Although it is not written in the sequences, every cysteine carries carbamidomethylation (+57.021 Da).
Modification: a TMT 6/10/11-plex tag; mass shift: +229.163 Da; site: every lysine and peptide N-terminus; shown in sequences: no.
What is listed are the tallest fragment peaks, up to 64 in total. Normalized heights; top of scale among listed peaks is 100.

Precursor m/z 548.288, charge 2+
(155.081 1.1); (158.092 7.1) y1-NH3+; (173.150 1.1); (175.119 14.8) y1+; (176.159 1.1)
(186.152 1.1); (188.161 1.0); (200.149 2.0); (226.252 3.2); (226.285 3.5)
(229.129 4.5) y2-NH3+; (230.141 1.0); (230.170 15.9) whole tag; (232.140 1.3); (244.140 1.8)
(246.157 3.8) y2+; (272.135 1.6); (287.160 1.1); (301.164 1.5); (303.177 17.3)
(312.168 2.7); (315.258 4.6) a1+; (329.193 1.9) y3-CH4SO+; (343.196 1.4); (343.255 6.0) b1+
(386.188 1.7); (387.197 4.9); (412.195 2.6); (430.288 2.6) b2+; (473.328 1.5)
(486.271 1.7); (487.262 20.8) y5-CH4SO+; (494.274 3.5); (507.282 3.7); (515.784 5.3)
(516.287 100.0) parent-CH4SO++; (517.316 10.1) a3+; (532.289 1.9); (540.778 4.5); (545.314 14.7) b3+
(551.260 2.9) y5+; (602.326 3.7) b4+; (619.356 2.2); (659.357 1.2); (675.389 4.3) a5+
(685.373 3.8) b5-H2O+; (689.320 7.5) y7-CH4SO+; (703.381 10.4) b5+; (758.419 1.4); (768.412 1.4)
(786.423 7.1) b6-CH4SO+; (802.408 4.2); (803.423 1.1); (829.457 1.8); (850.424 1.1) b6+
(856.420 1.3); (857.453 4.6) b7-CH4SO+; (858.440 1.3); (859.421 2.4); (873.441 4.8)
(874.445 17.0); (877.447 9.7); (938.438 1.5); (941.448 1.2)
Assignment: LSDGTM[+15.9949]AR, confident
Mods: oxidation on M6
Calculated monoisotopic mass: 1094.5593 Da
Matched intensity: 66%
From protein: DNA (cytosine-5)-methyltransferase 1 (DNMT1, P26358)
Protein's organism: Homo sapiens
Observed mass: 1094.561 Da

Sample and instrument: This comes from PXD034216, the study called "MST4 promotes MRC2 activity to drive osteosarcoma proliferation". Taxon: Homo sapiens. Experimental condition: strain: SaOS-2; material: osteosarcoma cells; tmt mix: MST4 overexpression and empty vector control, three replicates each. The digest was prepared with trypsin. Fragmentation by HCD; spectra measured on Orbitrap Fusion.